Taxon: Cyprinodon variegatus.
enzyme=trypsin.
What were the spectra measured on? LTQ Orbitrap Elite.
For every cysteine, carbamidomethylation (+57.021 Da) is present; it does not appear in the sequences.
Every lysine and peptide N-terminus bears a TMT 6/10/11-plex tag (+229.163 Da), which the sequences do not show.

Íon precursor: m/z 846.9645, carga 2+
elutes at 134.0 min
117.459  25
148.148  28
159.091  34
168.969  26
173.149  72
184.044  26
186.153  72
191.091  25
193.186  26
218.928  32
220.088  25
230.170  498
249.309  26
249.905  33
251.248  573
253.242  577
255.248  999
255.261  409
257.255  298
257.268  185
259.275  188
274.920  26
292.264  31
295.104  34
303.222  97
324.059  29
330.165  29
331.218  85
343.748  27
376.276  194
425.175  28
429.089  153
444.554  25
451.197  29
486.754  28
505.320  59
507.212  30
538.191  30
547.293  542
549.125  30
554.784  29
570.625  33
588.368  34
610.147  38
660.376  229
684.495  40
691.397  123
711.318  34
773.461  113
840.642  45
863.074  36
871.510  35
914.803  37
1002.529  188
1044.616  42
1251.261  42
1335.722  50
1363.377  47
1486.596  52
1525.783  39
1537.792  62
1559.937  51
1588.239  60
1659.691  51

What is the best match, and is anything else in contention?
{"TTDLLNDWEK": "secure"}

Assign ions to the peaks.
- 159.09: W immonium
- 230.17: intact tag
- 303.22: a1
- 330.17: TDL internal
- 331.22: b1
- 376.28: y1
- 505.32: y2
- 547.29: b3
- 660.38: b4
- 691.40: y3
- 773.46: b5
- 1002.53: b7

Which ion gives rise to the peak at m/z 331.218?
You are looking at b1 at m/z 331.218, which corresponds to the first residue (T), charge 1+.

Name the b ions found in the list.
b1, b3, b4, b5 and b7.

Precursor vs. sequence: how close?
Computed m/z 846.9641, giving +0.5 ppm error.

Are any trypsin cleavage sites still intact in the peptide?
No.